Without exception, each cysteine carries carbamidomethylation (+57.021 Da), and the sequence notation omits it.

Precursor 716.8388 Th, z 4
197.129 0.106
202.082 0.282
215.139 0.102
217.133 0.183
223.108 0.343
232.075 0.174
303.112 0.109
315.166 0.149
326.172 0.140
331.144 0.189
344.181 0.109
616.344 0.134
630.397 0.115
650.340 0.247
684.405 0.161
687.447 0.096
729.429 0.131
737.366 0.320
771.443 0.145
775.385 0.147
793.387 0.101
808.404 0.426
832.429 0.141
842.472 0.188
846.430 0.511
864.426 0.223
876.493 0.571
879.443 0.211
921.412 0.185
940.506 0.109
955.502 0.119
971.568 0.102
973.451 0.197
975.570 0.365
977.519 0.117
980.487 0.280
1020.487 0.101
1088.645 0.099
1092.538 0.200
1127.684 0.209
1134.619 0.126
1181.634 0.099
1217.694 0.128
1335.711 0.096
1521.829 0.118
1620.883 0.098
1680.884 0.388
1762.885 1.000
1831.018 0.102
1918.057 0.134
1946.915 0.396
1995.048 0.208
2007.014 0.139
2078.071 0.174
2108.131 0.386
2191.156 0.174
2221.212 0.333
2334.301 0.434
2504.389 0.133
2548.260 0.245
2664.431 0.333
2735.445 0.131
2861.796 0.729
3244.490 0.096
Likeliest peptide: EKLCYVALDFEQEMQTAASSSSIEK
Conf.: 45%
Competing matches: EKLCYVALDFEQEMQTAASSSSLEK (45%)
Measured neutral mass: 2863.326 Da
Ion assignments for the first candidate: y6 650.34, y7 737.37, y8 808.40, y9 879.44, y10 980.49, b6 793.39, b7 864.43, b8 977.52, b9 1092.54, b6-H2O 775.39

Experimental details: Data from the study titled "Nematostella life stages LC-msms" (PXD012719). Sample origin: Nematostella vectensis. Enzyme: trypsin. Tandem mass spectra were obtained on Q Exactive. Charge deconvolution was applied to those fragments whose charge was readable.